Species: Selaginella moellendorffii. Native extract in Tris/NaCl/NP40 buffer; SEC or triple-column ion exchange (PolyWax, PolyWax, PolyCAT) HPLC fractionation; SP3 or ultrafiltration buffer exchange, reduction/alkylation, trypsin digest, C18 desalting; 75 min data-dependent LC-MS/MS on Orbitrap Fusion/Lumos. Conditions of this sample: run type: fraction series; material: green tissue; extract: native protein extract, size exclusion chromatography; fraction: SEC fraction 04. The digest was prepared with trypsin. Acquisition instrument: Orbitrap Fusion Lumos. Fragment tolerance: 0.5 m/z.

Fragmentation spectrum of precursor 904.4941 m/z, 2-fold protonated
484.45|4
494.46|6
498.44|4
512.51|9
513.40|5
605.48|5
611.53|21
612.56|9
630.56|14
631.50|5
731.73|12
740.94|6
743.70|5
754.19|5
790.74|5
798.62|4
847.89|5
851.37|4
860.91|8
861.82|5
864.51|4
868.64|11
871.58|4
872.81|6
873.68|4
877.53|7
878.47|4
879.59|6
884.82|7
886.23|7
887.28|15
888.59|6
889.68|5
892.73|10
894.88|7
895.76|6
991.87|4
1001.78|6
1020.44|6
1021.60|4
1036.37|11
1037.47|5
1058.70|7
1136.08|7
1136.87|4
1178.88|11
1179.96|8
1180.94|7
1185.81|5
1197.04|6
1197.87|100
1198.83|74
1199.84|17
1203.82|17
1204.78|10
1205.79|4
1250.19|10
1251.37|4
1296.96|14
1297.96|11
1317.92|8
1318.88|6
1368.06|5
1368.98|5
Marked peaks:
ion	m/z
y11	1197.87
y11+i	1198.83
b6	611.53
y6	630.56
y12	1296.96
y12+i	1297.96
b11	1178.88
b5	512.51
b6+i	612.56
b11+i	1179.96
b5-18	494.46
y9	1001.78
y6+i	631.50
y7	743.70
a5	484.45
Likeliest peptide: EVVLAVPVEELPQSGNK - 99%
Modified residues: none
Monoisotopic mass: 1806.9727 Da
Matched intensity: 48%
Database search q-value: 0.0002
Source protein: Uncharacterized protein (SELMODRAFT_432362, D8TFS3)
Species: Selaginella moellendorffii
Precursor neutral mass: 1806.974 Da